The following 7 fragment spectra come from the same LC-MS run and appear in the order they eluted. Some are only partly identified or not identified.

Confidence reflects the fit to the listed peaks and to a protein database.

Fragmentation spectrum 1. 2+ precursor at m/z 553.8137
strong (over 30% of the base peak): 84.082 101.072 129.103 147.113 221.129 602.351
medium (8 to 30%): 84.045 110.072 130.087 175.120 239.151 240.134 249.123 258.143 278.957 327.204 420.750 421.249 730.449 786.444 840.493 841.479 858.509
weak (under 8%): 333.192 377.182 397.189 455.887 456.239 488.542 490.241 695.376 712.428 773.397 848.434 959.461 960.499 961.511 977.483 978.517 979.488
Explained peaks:
mz,ion
147.11,y1+
602.35,y5+
730.45,y6+
858.51,y7+
249.12,b2+
377.18,b3+
960.50,b8+
129.10,y1-H2O+
130.09,y1-NH3+
258.14,y2-H2O+
712.43,y6-H2O+
840.49,y7-H2O+
841.48,y7-NH3+
420.75,y7-H2O++
421.25,y7-NH3++
221.13,a2+
327.20,int(KPT)
84.05,immonium E-H2O
84.08,immonium K-NH3
101.07,immonium Q
Best match: TFQKPTKEK (99%)
Theoretical neutral mass: 1105.6132 Da
Precursor mass error: -0.3 ppm
Matched intensity: 75%
Backbone bonds with an ion: 4 of 8
Protein match: Kinesin-like protein KIF18B (Kif18b, Q6PFD6)
Species: Mus musculus

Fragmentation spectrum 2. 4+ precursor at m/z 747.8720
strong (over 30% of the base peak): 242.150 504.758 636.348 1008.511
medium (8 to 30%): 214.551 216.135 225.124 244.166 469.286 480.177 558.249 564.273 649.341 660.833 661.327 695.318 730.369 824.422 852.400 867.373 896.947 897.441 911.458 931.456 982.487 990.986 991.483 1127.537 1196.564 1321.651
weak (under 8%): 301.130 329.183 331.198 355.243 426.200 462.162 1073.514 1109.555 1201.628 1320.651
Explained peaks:
mz,ion
244.17,y2+
331.20,y3+
636.35,y6+
824.42,y8+
911.46,y9+
1008.51,y10+
504.76,y10++
1109.56,y11+
242.15,b2+
329.18,b3+
1073.51,b10+
896.95,b17++
990.99,b19++
991.48,y10-NH3+
225.12,b2-NH3+
1320.65,b12-H2O+
1321.65,b12-NH3+
660.83,b12-H2O++
661.33,b12-NH3++
931.46,b18-H2O++
897.44,b17++ isotope
Best match: LQSGETAKEEKHPASAQSTPSSTPHASPK (90%)
Theoretical neutral mass: 2987.4585 Da
Precursor mass error: +0.1 ppm
Matched intensity: 67%
Backbone bonds with an ion: 11 of 28

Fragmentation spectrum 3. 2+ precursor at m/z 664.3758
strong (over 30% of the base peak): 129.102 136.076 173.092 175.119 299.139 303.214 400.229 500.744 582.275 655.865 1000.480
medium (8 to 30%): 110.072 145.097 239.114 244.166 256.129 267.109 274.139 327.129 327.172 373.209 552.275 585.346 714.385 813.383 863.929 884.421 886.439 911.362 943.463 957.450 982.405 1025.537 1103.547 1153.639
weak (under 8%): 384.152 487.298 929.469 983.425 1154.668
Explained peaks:
mz,ion
175.12,y1+
303.21,y2+
1025.54,b10+
1153.64,b11+
655.87,prec-NH3++
Best match: RGVLQSAPSEKR (55%)

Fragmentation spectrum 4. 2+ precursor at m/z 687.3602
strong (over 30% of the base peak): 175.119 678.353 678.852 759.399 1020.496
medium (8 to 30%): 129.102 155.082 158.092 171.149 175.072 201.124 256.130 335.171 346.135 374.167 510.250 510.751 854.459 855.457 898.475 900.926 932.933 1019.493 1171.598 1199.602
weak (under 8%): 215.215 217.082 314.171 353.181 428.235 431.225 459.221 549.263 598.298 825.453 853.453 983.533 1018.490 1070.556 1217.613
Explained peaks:
mz,ion
175.12,y1+
549.26,y5+
759.40,y7+
175.07,b2+
346.14,b4+
459.22,b5+
825.45,b8+
983.53,b10+
1070.56,b11+
1199.60,b12+
158.09,y1-NH3+
374.17,y3-NH3+
898.48,y8-NH3+
598.30,b6-NH3+
431.23,a5+
678.35,prec-H2O++
678.85,prec-NH3++
201.12,int(LS)
217.08,int(SE)
Best match: SSGNIRPLSASER (99%)
Theoretical neutral mass: 1372.7059 Da
Precursor mass error: -0.0 ppm
Matched intensity: 60%
Backbone bonds with an ion: 8 of 12
Protein match: PWWP domain-containing DNA repair factor 3A (Pwwp3a, Q6DID5)
Species: Mus musculus

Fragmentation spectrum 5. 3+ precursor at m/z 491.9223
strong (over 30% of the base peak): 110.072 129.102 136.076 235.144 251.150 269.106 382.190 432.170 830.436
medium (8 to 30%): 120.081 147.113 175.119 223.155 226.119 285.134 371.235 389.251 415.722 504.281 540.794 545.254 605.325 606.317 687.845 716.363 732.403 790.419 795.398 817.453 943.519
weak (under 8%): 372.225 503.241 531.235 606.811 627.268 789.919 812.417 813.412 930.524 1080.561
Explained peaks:
mz,ion
147.11,y1+
389.25,y3+
504.28,y4+
605.33,y5+
830.44,y7+
415.72,y7++
943.52,y8+
540.79,y9++
606.32,y10++
687.85,y11++
531.24,b4+
129.10,y1-H2O+
372.23,y3-NH3+
716.36,y6-NH3+
813.41,y7-NH3+
235.14,a2+
503.24,a4+
223.16,int(HL-CO)
226.12,int(PQ)
251.15,int(HL)
269.11,int(MH)
382.19,int(MHL)
432.17,int(YMH)
545.25,int(YMHL)
110.07,immonium H
136.08,immonium Y
Best match: VYMHLPQTDNKK (99%)
Theoretical neutral mass: 1472.7446 Da
Precursor mass error: +0.3 ppm
Matched intensity: 82%
Backbone bonds with an ion: 9 of 11
Protein match: DNA-directed RNA polymerase II subunit RPB1 (Polr2a, P08775)
Species: Mus musculus

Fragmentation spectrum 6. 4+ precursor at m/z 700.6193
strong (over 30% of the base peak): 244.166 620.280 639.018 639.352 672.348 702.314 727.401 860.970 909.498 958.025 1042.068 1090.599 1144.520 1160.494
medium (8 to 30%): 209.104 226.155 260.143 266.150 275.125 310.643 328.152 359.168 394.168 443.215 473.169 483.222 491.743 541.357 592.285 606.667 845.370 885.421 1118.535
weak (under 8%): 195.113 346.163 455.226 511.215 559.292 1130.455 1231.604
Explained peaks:
mz,ion
860.97,y16++
909.50,y17++
606.67,y17+++
958.03,y18++
639.02,y18+++
1042.07,y20++
1090.60,y21++
727.40,y21+++
209.10,b2+
346.16,b3+
483.22,b4+
620.28,b5+
310.64,b5++
359.17,b6++
885.42,b8+
443.22,b8++
491.74,b9++
328.15,b3-H2O+
455.23,a4+
592.29,a5+
195.11,int(PP)
266.15,int(PPA)
275.13,int(HH)
639.35,y18+++ isotope
Best match: HAHHHPPAPPPAAGPRLPSEELVQTR (90%)
Theoretical neutral mass: 2798.4477 Da
Precursor mass error: +0.1 ppm
Matched intensity: 56%
Backbone bonds with an ion: 8 of 25
Protein match: Krueppel-like factor 5 (Klf5, Q9Z0Z7)
Species: Mus musculus

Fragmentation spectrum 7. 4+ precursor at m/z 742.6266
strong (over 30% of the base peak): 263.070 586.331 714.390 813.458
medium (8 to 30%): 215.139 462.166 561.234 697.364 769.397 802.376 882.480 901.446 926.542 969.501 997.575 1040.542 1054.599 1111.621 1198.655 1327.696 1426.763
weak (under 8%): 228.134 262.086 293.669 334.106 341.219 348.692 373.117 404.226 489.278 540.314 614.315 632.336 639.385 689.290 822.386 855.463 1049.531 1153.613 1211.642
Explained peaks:
mz,ion
404.23,y3+
632.34,y5+
769.40,y6+
882.48,y7+
822.39,y14++
215.14,b2+
1211.64,b11+
489.28,y8-H2O++
Best match: TLLIVSHDQGFLDDVCTDIIHLDTQR (90%)
Theoretical neutral mass: 2966.4808 Da
Precursor mass error: -1.2 ppm
Matched intensity: 11%
Backbone bonds with an ion: 7 of 25
Protein match: ATP-binding cassette sub-family F member 1 (Abcf1, Q6P542)
Species: Mus musculus

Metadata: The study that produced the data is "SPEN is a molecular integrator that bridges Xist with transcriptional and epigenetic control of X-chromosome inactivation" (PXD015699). organism=Mus musculus. Sample details: material: nuclear extract; extract: GFP-trap immunoprecipitate. Protein digestion was performed with trypsin. Instrument and fragmentation method: Q Exactive HF-X, HCD.